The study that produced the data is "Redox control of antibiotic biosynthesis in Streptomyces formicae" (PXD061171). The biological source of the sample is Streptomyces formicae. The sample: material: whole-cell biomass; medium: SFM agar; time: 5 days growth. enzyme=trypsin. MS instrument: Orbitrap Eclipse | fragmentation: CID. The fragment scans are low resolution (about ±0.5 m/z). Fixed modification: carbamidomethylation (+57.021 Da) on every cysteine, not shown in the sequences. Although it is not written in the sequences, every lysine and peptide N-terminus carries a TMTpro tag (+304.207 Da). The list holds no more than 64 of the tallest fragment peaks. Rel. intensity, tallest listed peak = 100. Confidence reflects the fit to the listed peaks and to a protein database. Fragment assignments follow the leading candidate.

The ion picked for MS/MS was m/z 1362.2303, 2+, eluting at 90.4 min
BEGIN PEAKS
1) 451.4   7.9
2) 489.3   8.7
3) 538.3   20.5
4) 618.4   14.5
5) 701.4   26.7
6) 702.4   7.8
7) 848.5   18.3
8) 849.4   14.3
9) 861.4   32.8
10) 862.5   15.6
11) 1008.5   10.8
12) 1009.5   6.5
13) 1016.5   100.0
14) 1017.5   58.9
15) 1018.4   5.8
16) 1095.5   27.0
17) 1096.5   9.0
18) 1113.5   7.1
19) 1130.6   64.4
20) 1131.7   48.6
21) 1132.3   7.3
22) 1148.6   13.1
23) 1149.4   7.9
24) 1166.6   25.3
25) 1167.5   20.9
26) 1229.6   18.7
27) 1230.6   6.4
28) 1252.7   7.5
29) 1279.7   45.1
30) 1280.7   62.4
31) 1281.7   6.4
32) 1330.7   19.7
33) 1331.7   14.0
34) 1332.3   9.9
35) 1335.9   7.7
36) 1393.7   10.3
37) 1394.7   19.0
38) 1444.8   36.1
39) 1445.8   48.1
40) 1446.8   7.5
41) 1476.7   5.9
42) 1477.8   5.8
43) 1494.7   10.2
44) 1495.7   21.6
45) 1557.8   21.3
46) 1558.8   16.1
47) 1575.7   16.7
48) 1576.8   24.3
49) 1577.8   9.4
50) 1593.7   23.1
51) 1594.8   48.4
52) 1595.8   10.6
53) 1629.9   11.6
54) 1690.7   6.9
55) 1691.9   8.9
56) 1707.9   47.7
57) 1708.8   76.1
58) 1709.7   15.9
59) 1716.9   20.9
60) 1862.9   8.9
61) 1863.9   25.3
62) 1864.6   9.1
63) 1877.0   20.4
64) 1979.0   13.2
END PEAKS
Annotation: 451.4 is y1+, 538.3 is y2+, 701.4 is y3+, 848.5 is y4+, 1016.5 is y6+, 1130.6 is y7+, 1229.6 is y8+, 1330.7 is y9+, 1444.8 is y10+, 1557.8 is y11+, 1862.9 is y14+, 489.3 is b2+, 618.4 is b3+, 861.4 is b5+, 1008.5 is b6+, 1095.5 is b7+, 1166.6 is b8+, 1279.7 is b9+, 1393.7 is b10+, 1494.7 is b11+, 1593.7 is b12+, 1707.9 is b13+, 1113.5 is y7-NH3+, 1148.6 is b8-H2O+, 1476.7 is b11-H2O+, 1575.7 is b12-H2O+, 1576.8 is b12-NH3+, 1690.7 is b13-NH3+, 702.4 is y3+ M+1, 862.5 is b5+ M+1, 1009.5 is b6+ M+1, 1017.5 is y6+ M+1, 1096.5 is b7+ M+1, 1131.7 is y7+ M+1, 1167.5 is b8+ M+1, 1230.6 is y8+ M+1, 1331.7 is y9+ M+1, 1558.8 is y11+ M+1, 1577.8 is b12-NH3+ M+1
Candidates, best first: {"AIEQDFSAINTVNPAFYSK": "secure"}
Mods: only the fixed ones; Share of listed intensity explained: 64%; Protein's organism: Streptomyces formicae; Observed mass: 2722.446 Da